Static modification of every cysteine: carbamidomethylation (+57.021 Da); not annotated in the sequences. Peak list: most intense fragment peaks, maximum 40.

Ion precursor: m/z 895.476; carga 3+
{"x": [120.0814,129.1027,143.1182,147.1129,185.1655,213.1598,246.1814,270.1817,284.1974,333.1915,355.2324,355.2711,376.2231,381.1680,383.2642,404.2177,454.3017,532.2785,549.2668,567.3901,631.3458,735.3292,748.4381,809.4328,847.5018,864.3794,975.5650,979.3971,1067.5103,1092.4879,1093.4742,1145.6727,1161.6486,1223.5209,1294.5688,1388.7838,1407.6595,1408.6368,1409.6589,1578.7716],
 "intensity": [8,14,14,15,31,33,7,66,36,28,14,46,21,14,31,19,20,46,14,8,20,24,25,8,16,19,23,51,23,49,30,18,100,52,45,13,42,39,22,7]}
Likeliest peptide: [+42.0106]-RGEIIGVKVLGILAMIDEGETDWK
Match confidence: 60%
Other possibilities: RGEIIGVK[+42.0106]VLGILAMIDEGETDWK, 30%
Too few site-determining ions to place the modification firmly.
From protein: Inorganic pyrophosphatase (PPA1, Q15181)
Protein's organism: Homo sapiens
Neutral mass: 2683.406 Da
Assigned peaks for the leading candidate:
129.10 → y_1-H2O
147.11 → y_1
270.18 → internal-IGV
284.20 → internal-IIG
333.19 → y_2
355.23 → internal-GILA
383.26 → internal-IIGV
549.27 → y_4
735.33 → y_6
864.38 → y_7
975.57 → b_18++
979.40 → y_8
1092.49 → y_9
1223.52 → y_10
1294.57 → y_11
1407.66 → y_12
Looks chimeric with: HFNPLSLEELGSNTGIQVFNQIVK (3+), giving y_2 246.18, y_6 748.44, b_7 809.43, y_7 847.50, b_9 1067.51, y_10 1145.67

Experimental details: Species sampled: Homo sapiens. Fragmentation by HCD.